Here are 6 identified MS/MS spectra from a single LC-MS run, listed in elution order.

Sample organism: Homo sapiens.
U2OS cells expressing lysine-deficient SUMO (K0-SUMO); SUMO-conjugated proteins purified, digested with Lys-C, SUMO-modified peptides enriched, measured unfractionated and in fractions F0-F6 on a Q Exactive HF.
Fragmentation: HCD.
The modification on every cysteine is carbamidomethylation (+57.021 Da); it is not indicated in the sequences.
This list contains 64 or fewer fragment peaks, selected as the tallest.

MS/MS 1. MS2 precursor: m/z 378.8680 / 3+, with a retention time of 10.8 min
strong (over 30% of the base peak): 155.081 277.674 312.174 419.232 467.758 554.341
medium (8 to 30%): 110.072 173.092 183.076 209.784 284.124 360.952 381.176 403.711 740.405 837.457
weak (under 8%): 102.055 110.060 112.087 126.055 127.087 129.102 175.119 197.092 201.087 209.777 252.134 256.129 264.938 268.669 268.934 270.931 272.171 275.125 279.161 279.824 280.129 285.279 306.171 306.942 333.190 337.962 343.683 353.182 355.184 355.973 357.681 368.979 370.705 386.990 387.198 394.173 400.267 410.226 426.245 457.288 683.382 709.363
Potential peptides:
  EAPPGEPGPRK, 99%
Matched intensity: 78%
Cleavages seen: 7 of 10
Residues whose order the peaks leave open: E1-A2, P9-K11
Peaks accounted for: y8^2 (419.232); y9^2 (467.758); y5 (554.341); y9^3 (312.174); PG internal (155.081); y5^2 (277.674); PPGE internal (381.176); PGE internal (284.124); a2 (173.092); b2-H2O (183.076); y7 (740.405); y8 (837.457); y4 (457.288); a1 (102.055); y7^2 (370.705); b2 (201.087); y3 (400.267); b3-H2O (280.129); y8-H2O^2 (410.226); PG-CO internal (127.087); y6 (683.382); y6-H2O^2 (333.190); y1-H2O (129.102); PPG internal (252.134); y8^3 (279.824); R-NH3 immonium (112.087)

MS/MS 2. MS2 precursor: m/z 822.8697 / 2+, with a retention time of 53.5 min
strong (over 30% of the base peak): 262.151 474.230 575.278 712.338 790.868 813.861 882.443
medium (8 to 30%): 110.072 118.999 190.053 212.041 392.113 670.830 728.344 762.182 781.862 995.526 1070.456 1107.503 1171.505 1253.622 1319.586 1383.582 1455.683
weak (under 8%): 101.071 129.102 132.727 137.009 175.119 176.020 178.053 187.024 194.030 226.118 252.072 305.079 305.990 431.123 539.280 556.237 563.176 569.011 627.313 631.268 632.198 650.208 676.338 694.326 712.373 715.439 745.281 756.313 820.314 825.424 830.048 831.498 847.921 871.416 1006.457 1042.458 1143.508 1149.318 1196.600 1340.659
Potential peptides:
  (+42.01)-M(+15.99)DSGGGSLGLHTPDSR, 99%
Matched intensity: 82%
Cleavages seen: 13 of 15
Residues whose order the peaks leave open: P13-D14
Peaks accounted for: y2 (262.151); precursor-CH4SO^2 (790.868); y4 (474.230); y5 (575.278); precursor-H2O^2 (813.861); y6 (712.338); y8 (882.443); b12 (1171.505); b14 (1383.582); y14^2 (670.830); b1 (190.053); b11 (1070.456); b14-CH4SO (1319.586); y13 (1253.622); y15^2 (728.344); H immonium (110.072); b12-CH4SO (1107.503); y9 (995.526); y15 (1455.683); b3 (392.113); b7-H2O (632.198); b6 (563.176); y12 (1196.600); b7 (650.208); y7 (825.424); y1 (175.119); a12 (1143.508); a11 (1042.458); b9 (820.314); b2 (305.079); y13^2 (627.313); b8-H2O (745.281); b11-CH4SO (1006.457); b9-CH4SO (756.313); y14 (1340.659); y6-H2O (694.326); b4-H2O (431.123)

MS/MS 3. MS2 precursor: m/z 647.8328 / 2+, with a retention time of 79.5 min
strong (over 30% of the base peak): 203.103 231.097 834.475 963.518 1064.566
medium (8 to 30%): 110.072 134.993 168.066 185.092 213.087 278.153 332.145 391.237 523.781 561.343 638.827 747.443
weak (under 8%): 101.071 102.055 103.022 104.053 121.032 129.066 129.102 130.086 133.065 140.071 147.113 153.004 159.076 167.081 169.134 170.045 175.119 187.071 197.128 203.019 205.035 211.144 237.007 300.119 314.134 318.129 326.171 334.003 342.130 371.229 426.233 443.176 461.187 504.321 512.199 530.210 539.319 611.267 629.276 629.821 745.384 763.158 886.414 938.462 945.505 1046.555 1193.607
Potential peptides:
  TETESVSGLLMK, 99%
Matched intensity: 81%
Cleavages seen: 10 of 11
Residues whose order the peaks leave open: V6-S7
Peaks accounted for: b2 (231.097); y10 (1064.566); a2 (203.103); y8 (834.475); y9 (963.518); y7 (747.443); y2 (278.153); precursor-H2O^2 (638.827); b3 (332.145); y10-H2O^2 (523.781); y5 (561.343); y3 (391.237); b2-H2O (213.087); b3-H2O (314.134); y1 (147.113); y10-H2O (1046.555); b4-H2O (443.176); y1-H2O (129.102); y9-H2O (945.505); E immonium (102.055); y1-NH3 (130.086); b4 (461.187); M immonium (104.053); TES internal (318.129); b5-H2O (530.210); TES-H2O internal (300.119); y11 (1193.607); b9-H2O (886.414); b6-H2O (629.276); SGLL internal (371.229); y4 (504.321)

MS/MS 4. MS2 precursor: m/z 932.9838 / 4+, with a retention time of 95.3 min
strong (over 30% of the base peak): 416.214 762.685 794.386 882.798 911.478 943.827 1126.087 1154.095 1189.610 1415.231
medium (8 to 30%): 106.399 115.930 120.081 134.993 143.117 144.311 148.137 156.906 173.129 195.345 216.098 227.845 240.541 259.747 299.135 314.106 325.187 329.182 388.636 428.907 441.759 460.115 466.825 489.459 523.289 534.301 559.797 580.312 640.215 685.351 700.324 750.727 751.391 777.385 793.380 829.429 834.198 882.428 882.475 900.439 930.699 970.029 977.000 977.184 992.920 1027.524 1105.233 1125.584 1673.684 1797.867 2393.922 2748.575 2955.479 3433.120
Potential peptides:
  TVQSPNSSVPSPGLAGPVTMTSVHPPIRSPSASSVGSR, 90%
Matched intensity: 49%
Cleavages seen: 9 of 37
Residues whose order the peaks leave open: T1-Q3, P5-V9, P10-L14, P17-V18, T21-R38
Peaks accounted for: y29^3 (943.827); y23^2 (1154.095); y18^2 (911.478); b4 (416.214); y29^2 (1415.231); y24^2 (1189.610); y22^2+i (1126.087); y22^2 (1125.584); b3 (329.182); b9 (900.439); b9-H2O (882.428); y22^3 (750.727); y34^3 (1105.233); y19^2 (977.000); y20^2 (1027.524); QS internal (216.098); PSPGLA internal (523.289); y20^3 (685.351); SPN internal (299.135); a2 (173.129); AGPV internal (325.187)

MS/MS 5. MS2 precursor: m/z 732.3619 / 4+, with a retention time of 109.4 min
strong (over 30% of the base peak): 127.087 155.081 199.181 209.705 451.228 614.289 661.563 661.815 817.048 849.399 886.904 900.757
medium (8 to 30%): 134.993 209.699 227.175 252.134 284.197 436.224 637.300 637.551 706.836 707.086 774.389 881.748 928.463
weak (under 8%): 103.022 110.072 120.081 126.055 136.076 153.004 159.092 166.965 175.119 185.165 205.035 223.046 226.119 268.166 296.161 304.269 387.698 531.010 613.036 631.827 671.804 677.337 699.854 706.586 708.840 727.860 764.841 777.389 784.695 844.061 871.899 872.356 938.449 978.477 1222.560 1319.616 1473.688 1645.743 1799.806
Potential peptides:
  LLGPPPPPRGGDPFWDGPGDPMRGGPMR, 90%
Matched intensity: 71%
Cleavages seen: 12 of 27
Residues whose order the peaks leave open: P7-D12, P13-F14, G17-D20, P21-M27
Peaks accounted for: y24^3 (849.399); y26^3 (900.757); y8^2 (451.228); GP-CO internal (127.087); a2 (199.181); y12^2 (614.289); y23^3 (817.048); y16^2 (886.904); GP internal (155.081); y25^4+i (661.815); y25^4 (661.563); b2 (227.175); y25^3 (881.748); GPP internal (252.134); b3 (284.197); y27^3 (938.449); y13^2 (671.804); y1 (175.119); y22^3 (784.695); precursor-H2O^4 (727.860); F immonium (120.081); y14^2 (764.841); LGP internal (268.166); W immonium (159.092)

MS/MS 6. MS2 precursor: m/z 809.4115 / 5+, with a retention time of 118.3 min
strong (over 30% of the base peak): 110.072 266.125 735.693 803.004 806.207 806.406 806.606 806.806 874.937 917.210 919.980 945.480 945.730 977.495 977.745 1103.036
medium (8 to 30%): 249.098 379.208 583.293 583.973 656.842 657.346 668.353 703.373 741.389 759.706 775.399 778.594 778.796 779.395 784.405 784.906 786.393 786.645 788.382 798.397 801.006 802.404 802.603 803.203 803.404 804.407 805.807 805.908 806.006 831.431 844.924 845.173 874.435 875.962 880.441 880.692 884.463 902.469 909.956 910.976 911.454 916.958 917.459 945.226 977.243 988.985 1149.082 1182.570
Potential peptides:
  HQLFAAPYRDLPASLSAPMSAAHQLQAMHAQSAELQR, 90%
Matched intensity: 61%
Cleavages seen: 16 of 36
Residues whose order the peaks leave open: H1-Q2, F4-A6, P7-L11, P12-S14, P18-M19, Q24-H29, S32-R37
Peaks accounted for: y17^2 (945.480); y20^2 (1103.036); H immonium (110.072); b2 (266.125); y20^3 (735.693); precursor-NH3^5+3i (806.606); precursor-NH3^5+i (806.207); precursor-NH3^5+2i (806.406); y15^2+i (874.937); b17^2 (919.980); y8 (902.469); y18^2 (988.985); b11^2+i (657.346); y7 (831.431); precursor-NH3^5 (806.006); b17-H2O^2 (910.976); b14^2+i (784.906); y15^2 (874.435); b14^2 (784.405); b2-NH3 (249.098); b11^2 (656.842); b10-NH3 (1182.570); y16^2 (909.956); b3 (379.208); y14^2 (805.908); y6 (703.373); b14-H2O^2 (775.399); b16^2 (884.463); b6 (668.353); y22^3 (788.382); precursor-H2O^5 (805.807); y15^3 (583.293)